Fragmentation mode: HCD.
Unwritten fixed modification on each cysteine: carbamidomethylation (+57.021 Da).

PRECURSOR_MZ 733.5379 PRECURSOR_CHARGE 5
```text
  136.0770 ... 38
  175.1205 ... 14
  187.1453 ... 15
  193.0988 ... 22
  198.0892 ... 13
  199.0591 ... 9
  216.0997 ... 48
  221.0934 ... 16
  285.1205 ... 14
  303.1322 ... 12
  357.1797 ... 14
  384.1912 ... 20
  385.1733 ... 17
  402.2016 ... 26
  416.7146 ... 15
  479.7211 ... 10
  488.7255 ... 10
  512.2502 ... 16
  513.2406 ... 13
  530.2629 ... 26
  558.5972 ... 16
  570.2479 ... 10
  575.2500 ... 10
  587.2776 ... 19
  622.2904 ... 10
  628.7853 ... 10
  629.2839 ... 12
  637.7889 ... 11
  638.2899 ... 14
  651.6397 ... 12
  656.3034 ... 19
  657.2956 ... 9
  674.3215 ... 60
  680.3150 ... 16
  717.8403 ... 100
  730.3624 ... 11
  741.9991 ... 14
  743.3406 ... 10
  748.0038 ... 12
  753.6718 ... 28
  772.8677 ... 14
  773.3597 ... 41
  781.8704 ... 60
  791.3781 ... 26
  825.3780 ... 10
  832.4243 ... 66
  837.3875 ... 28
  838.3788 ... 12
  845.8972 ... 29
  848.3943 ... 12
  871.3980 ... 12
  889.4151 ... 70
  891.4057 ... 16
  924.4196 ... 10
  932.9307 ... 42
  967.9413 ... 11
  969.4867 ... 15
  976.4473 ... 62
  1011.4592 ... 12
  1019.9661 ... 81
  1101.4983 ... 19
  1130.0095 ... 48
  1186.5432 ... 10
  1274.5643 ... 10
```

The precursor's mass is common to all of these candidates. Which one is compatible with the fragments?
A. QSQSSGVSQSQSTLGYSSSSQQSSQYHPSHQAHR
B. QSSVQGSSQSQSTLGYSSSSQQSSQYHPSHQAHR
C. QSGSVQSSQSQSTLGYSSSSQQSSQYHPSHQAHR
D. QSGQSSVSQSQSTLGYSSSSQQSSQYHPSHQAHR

Option B. b and y ions with a match: 21 for A, 24 for B, 21 for C and 21 for D.

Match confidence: very high
What each peak is: 175.12 y1; 832.42 y7; 416.71 y7++; 969.49 y8; 717.84 y12++; 781.87 y13++; 845.90 y14++; 932.93 y16++; 622.29 y16+++; 1019.97 y18++; 680.32 y18+++; 1101.50 y19++; 1130.01 y20++; 753.67 y20+++; 1186.54 y21++; 791.38 y21+++; 216.10 b2; 303.13 b3; 402.20 b4; 530.26 b5; 587.28 b6; 674.32 b7; 889.42 b9; 976.45 b10; 772.87 y13-H2O++; 773.36 y13-NH3++; 837.39 y14-NH3++; 924.42 y16-NH3++; 967.94 y17-NH3++; 1011.46 y18-NH3++; 198.09 b2-H2O; 285.12 b3-H2O; 384.19 b4-H2O; 385.17 b4-NH3; 512.25 b5-H2O; 513.24 b5-NH3; 570.25 b6-NH3; 656.30 b7-H2O; 657.30 b7-NH3; 743.34 b8-H2O; 871.40 b9-H2O; 1274.56 b13-H2O; 193.10 int. GY-CO; 221.09 int. GY; 136.08 Imm-Y